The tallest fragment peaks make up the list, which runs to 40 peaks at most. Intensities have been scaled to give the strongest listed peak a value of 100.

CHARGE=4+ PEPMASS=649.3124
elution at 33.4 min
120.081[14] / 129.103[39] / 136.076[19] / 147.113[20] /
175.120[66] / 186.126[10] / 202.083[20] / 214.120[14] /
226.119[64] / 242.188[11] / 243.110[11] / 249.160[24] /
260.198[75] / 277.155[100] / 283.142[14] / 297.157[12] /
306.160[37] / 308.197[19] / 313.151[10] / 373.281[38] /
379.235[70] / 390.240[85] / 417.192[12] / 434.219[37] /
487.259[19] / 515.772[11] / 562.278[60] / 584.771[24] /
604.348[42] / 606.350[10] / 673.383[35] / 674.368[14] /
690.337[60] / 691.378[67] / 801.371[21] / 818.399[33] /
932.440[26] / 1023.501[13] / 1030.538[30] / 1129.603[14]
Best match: PPLAPQSPQGGVMGGSNSNQQQQMR, firm, 99%
Calculated monoisotopic mass: 2593.2126 Da; Precursor error: +3.1 ppm; Matched intensity: 57%; Bond coverage: 13 of 24; Source protein: Transcriptional coactivator YAP1 (YAP1, P46937); Residues: 283-307; Protein's organism: Homo sapiens; Cleavage: one end was not made by the enzyme; Residues whose order the peaks leave open: P1-L3, P5-Q6, P8-G11, M13-S18
Peak identities: y(1) +R = 175.120 | y(2) +M = 306.160 | y(3) +Q = 434.219 | y(4) +Q = 562.278 | y(5) +Q = 690.337 | y(6) +Q = 818.399 | y(7) +N = 932.440 | b(3) +PPL = 308.197 | b(4) +A = 379.235 | b(6) +PQ = 604.348 | b(7) +S = 691.378 | b(11) = 1030.538 | b(12) +V = 1129.603 | y(3)-NH3 = 417.192 | y(6)-NH3 = 801.371 | internal-SN = 202.083 | internal-GGV = 214.120 | internal-PQ = 226.119 | internal-NQ = 243.110 | internal-PQG = 283.142 | internal-APQ = 297.157 | internal-PQS = 313.151

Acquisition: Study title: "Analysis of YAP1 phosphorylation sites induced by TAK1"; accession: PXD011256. Organism of origin: Homo sapiens. Conditions of this sample: strain: HEK293T; material: cells; genotype: Flag-YAP with HA-TAK1 overexpression; extract: anti-Flag immunoprecipitate (YAP). The enzyme used for digestion was trypsin. Measured on LTQ Orbitrap Elite (HCD).